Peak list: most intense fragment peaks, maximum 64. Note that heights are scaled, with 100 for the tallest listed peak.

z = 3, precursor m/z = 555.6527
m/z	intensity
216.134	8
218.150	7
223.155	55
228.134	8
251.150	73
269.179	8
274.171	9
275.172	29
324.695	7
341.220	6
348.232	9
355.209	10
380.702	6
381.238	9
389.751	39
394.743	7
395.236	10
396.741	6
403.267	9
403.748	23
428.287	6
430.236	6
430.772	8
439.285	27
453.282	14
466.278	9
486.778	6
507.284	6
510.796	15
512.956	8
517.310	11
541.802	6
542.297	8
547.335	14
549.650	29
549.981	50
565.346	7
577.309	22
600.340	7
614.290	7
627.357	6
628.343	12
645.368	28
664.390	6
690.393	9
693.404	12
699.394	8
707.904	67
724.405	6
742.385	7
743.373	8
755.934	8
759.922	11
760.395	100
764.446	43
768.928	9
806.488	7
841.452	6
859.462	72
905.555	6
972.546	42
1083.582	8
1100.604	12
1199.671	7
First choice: HLSKVQLVDQNKGAK (high, 99%)
Precursor mass error: -0.4 ppm | Bonds covered: 14 of 14 | Protein match: NADH-ubiquinone oxidoreductase 78 kDa subunit, mitochondrial (CTHT_0005960, G0RYA1) | Position in protein: 676-690 | Neutral mass: 1663.936 Da
Fragment matches: 216.134 = SK internal, 218.150 = y2, 223.155 = a2, 228.134 = VQ internal, 251.150 = b2, 274.171 = b5-H2O 2+, 275.172 = y3, 341.220 = VQL internal, 380.702 = y7 2+, 394.743 = b7-H2O 2+, 395.236 = b7-NH3 2+, 403.267 = y4, 403.748 = b7 2+, 428.287 = LSKV internal, 430.236 = y8 2+, 453.282 = b8 2+, 466.278 = b4, 486.778 = y9 2+, 510.796 = b9 2+, 517.310 = y5, 541.802 = y10-H2O 2+, 542.297 = y10-NH3 2+, 547.335 = b5-H2O, 549.650 = parent-H2O 3+, 549.981 = parent-NH3 3+, 565.346 = b5, 600.340 = y11 2+, 628.343 = y6-NH3, 645.368 = y6, 664.390 = y12 2+, 693.404 = b6, 699.394 = y13-NH3 2+, 707.904 = y13 2+, 724.405 = b13 2+, 742.385 = y7-H2O, 743.373 = y7-NH3, 755.934 = y14-NH3 2+, 759.922 = b14 2+, 760.395 = y7, 764.446 = y14 2+, 806.488 = b7, 841.452 = y8-H2O, 859.462 = y8, 905.555 = b8, 972.546 = y9, 1083.582 = y10-NH3, 1100.604 = y10, 1199.671 = y11

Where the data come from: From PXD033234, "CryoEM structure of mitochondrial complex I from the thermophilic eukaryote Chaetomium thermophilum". Species of origin: Thermochaetoides thermophila. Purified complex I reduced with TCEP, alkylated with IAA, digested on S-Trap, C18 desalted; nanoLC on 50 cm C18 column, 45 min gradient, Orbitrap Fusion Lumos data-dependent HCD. Sample conditions: material: purified mitochondrial complex I. Proteolysis was carried out with trypsin. Fragmentation by HCD; spectra measured on Orbitrap Fusion Lumos.